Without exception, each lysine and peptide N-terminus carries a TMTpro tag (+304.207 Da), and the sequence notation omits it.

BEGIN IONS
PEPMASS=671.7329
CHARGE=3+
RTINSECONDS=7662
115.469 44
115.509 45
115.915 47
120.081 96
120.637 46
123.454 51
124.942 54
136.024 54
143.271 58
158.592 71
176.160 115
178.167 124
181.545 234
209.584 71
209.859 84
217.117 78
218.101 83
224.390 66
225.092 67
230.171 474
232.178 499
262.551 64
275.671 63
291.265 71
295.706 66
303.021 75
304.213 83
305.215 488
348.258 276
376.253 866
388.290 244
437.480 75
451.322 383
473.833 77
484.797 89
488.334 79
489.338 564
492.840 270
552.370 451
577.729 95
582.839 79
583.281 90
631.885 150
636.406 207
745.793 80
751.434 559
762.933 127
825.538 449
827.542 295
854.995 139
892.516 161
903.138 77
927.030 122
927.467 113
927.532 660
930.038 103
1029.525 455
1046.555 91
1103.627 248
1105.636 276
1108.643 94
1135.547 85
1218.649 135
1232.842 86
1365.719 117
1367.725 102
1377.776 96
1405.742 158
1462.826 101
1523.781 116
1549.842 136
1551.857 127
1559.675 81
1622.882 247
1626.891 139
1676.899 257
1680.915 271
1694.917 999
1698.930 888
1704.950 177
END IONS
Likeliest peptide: ALFDYDKTK
Assignment confidence: 99%
Calculated mass: 2012.1764 Da
Error: +0.2 ppm
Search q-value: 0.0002
Measured neutral mass: 2012.177 Da
Order taken from the database: Y5-D6
What each peak is:
* 120.08 = Imm-F
* 305.22 = cleaved tag
* 348.26 = a1
* 376.25 = b1
* 451.32 = y1
* 489.34 = b2
* 492.84 = y3 2+
* 552.37 = y2
* 631.89 = y5 2+
* 636.41 = b3
* 751.43 = b4
* 762.93 = y7 2+
* 1029.53 = b6

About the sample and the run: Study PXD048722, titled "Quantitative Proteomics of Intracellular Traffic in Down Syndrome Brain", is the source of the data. In terms of species, the sample is from Mus musculus. Experimental condition: strain: Ts65Dn x B6C3F1 offspring; material: cerebral cortex synaptic fraction; extract: Triton-insoluble synaptic fraction. Proteins were proteolysed with trypsin. Source instrument: Orbitrap Fusion.